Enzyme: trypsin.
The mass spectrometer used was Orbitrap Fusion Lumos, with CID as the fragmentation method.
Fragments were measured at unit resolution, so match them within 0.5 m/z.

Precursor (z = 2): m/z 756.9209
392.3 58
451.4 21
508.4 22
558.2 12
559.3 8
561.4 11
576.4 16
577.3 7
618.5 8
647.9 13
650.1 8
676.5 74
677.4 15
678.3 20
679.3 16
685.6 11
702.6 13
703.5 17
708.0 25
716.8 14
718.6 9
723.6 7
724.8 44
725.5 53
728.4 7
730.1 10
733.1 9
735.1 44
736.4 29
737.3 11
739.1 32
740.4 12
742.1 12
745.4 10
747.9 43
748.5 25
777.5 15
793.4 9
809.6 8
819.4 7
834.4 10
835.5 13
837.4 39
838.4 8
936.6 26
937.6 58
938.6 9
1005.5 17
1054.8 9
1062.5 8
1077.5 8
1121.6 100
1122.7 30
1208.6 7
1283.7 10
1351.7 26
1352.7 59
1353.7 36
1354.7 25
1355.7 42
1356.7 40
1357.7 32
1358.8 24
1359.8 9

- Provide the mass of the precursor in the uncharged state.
  With 1.00728 as the proton mass, (m/z − 1.00728) × 2 = 1511.827 Da.

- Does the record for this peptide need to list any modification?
  Yes, modified as follows: a TMTpro tag on the N-terminus, carbamidomethylation on C4 and a TMTpro tag on K9.

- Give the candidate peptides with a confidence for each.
    (+304.21)-SPSC(+57.02)TPAGK(+304.21), probability 0.99

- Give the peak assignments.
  {"451.4": "y1+", "508.4": "y2+", "676.5": "y4+", "777.5": "y5+", "937.6": "y6+", "1121.6": "y8+", "392.3": "b1+", "576.4": "b3+", "736.4": "b4+", "837.4": "b5+", "1005.5": "b7+", "1062.5": "b8+", "819.4": "b5-H2O+", "561.4": "y3-H2O+ or y8++", "747.9": "p-H2O++", "577.3": "b3+ isotope", "677.4": "y4+ isotope", "737.3": "b4+ isotope", "838.4": "b5+ isotope", "938.6": "y6+ isotope", "1122.7": "y8+ isotope"}

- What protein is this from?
  Serine/threonine-protein kinase MRCK alpha (Cdc42bpa, O54874), residues 970 to 978.

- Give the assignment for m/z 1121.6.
  The peak at m/z 1121.6 comes from y8+, that is, the last 8 residues (PSCTPAGK), charge 1+.

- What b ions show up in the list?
  b1, b3, b4, b5, b7 and b8.

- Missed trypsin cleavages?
  Zero missed sites.